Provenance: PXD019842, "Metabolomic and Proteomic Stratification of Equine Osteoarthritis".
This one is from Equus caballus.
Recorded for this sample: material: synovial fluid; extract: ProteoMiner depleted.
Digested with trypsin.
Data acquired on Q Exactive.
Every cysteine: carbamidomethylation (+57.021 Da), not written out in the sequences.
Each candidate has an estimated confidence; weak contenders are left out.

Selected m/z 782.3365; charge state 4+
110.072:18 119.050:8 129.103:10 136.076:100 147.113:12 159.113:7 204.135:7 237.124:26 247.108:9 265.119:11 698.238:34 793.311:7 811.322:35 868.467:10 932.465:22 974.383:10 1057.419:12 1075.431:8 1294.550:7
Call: HSGGDEDIYTYGSSVTYSCDPHFSM(+15.99)IGK, probability 0.90
Modified residues: oxidation on M25
Formula: C134H192N34O49S2
Explained intensity: 98%
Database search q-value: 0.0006
Protein match: Complement component 4 binding protein alpha (C4BPA, A0A3Q2HVB6)
Taxon: Equus caballus
Residues whose order the peaks leave open: H1-D7, Y11-Y17, S18-D20, P21-M25
Ion assignments:
147.113  y1
204.135  y2
159.113  y3^2+
932.465  y8
1294.550  y11
698.238  b7
811.322  b8
974.383  b9
1075.431  b10
129.103  y1-H2O
868.467  y8-CH4SO
793.311  b8-H2O
1057.419  b10-H2O
237.124  int(YT-CO)
247.108  int(YT-H2O)
265.119  int(YT)
110.072  Imm-H
136.076  Imm-Y